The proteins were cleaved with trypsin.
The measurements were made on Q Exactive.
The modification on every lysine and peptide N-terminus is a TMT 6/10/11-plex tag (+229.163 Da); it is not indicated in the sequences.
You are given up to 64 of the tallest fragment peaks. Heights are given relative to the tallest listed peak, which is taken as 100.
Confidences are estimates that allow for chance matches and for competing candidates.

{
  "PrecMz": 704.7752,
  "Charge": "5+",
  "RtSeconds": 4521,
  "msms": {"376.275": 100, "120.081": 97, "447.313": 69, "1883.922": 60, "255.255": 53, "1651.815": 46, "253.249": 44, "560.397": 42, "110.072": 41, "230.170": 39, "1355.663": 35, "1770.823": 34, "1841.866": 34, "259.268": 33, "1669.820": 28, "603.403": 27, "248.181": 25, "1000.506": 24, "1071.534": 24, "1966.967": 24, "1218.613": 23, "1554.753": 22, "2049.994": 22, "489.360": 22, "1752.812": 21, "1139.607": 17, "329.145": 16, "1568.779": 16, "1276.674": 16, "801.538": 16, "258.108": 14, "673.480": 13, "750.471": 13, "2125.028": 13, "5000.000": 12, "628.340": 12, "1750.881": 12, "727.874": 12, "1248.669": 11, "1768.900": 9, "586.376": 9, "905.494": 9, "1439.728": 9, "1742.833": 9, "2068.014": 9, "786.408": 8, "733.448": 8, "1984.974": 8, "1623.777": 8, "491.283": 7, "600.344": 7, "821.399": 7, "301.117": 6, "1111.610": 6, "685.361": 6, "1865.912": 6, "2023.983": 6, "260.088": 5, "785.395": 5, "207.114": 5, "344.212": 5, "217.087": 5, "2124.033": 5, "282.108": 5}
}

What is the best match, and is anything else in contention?
NFHGTVDAFHVNTVDTTGAGDSFVGALLAK
How sure: 99%

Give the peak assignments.
376.275 (y1), 120.081 (imm(F)), 447.313 (y2), 1883.922 (b15), 1651.815 (b13-H2O), 560.397 (y3), 110.072 (imm(H)), 230.170 (tag ion), 1355.663 (b10), 1669.820 (b13), 1000.506 (b7), 1071.534 (b8), 1966.967 (b16-H2O), 1218.613 (b9), 1568.779 (b12), 801.538 (y6), 673.480 (y4), 2125.028 (b18-H2O), 628.340 (b3), 1750.881 (b14-H2O), 727.874 (b11²⁺), 1768.900 (b14), 2068.014 (b17-H2O), 786.408 (b5), 1984.974 (b16), 491.283 (b2), 600.344 (a3), 685.361 (b4), 1865.912 (b15-H2O), 260.088 (GDS internal), 344.212 (b1)

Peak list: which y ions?
y1, y2, y3, y4 and y6.